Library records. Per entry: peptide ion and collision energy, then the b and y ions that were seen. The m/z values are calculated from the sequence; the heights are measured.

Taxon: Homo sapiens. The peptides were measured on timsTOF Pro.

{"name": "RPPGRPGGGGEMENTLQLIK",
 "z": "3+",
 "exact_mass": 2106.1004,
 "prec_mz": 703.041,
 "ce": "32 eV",
 "mz": [408.235,501.340,639.804,696.826,747.349,772.393,803.891,829.514,867.921,924.463,927.481,1089.597],
 "abundance": [99,62,100,94,83,48,95,56,62,50,54,45],
 "annotation": ["b4","y4","b13^2+","b14^2+","b15^2+","y15^2+","b16^2+","y7","b17^2+","b18^2+","y18^2+","y9"]}

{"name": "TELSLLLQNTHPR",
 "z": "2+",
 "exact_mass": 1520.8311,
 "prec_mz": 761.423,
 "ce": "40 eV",
 "mz": [272.172,344.182,409.231,431.214,510.278,544.298,624.321,657.382,752.380,770.466,865.464,978.548,1091.632,1178.664,1291.748,1347.727],
 "abundance": [40,18,31,34,46,37,23,19,100,29,92,42,38,31,20,16],
 "annotation": ["y2","b3","y3","b4","y4","b5","y5","b6","y6","b7","y7","y8","y9","y10","y11","b12"]}

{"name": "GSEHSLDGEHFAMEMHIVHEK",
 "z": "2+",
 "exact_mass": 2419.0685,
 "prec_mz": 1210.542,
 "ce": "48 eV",
 "mz": [512.283,611.278,625.367,762.426,783.327],
 "abundance": [72,100,77,72,74],
 "annotation": ["y4","b6","y5","y6","b8"]}

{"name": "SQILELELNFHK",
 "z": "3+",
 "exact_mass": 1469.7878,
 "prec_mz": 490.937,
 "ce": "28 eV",
 "mz": [284.172,431.240,442.266,545.283,628.356,658.367,787.410,900.494,1029.536,1142.620],
 "abundance": [48,30,48,100,51,60,81,83,50,39],
 "annotation": ["y2","y3","b4","y4","y10^2+","y5","y6","y7","y8","y9"]}

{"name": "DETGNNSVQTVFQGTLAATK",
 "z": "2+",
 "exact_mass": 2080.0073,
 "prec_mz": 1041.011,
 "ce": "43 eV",
 "mz": [319.198,390.235,517.189,661.388,718.264,789.446,817.332,936.515,945.391,1035.583,1046.438,1136.631,1145.507,1264.690,1450.790,1564.833],
 "abundance": [38,39,66,72,34,62,48,72,6,77,27,30,37,57,51,100],
 "annotation": ["y3","y4","b5","y7","b7","y8","b8","y9","b9","y10","b10","y11","b11","y12","y14","y15"]}

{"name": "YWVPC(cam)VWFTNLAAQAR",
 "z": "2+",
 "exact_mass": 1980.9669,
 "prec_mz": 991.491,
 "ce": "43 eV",
 "mz": [350.150,516.289,706.302,805.370,844.464,991.532,1177.611,1276.680,1533.763],
 "abundance": [65,66,79,43,39,48,100,92,68],
 "annotation": ["b2","y5","b5","b6","y8","y9","y10","y11","y13"]}

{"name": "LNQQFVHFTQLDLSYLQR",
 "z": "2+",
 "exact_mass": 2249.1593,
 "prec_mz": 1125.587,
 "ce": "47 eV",
 "mz": [484.251,666.357,730.388,867.447,1014.516,1383.727],
 "abundance": [56,100,79,62,52,87],
 "annotation": ["b4","y5","b6","b7","b8","y11"]}

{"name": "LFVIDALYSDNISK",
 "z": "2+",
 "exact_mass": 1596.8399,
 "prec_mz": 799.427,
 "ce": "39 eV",
 "mz": [261.160,360.228,659.376,663.331,826.394,935.524,939.478,1010.515,1125.542,1238.626],
 "abundance": [100,87,56,82,49,8,26,61,51,65],
 "annotation": ["b2","b3","b6","y6","y7","b8","y8","y9","y10","y11"]}

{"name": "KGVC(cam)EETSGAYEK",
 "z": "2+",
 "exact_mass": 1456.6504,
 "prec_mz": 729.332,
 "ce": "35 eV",
 "mz": [439.219,567.277,755.357,804.356,948.409,1013.442,1019.446,1173.473,1182.510,1311.552,1329.563],
 "abundance": [100,90,65,74,59,58,43,49,49,66,35],
 "annotation": ["y3","y5","y7","b7","b9","y9","b10","y10","b11","b12","y12"]}

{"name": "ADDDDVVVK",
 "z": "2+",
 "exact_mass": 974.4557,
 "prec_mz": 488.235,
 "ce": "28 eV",
 "mz": [345.250,444.318,559.345,631.221,674.372,789.399,904.426],
 "abundance": [64,100,69,52,52,28,68],
 "annotation": ["y3","y4","y5","b6","y6","y7","y8"]}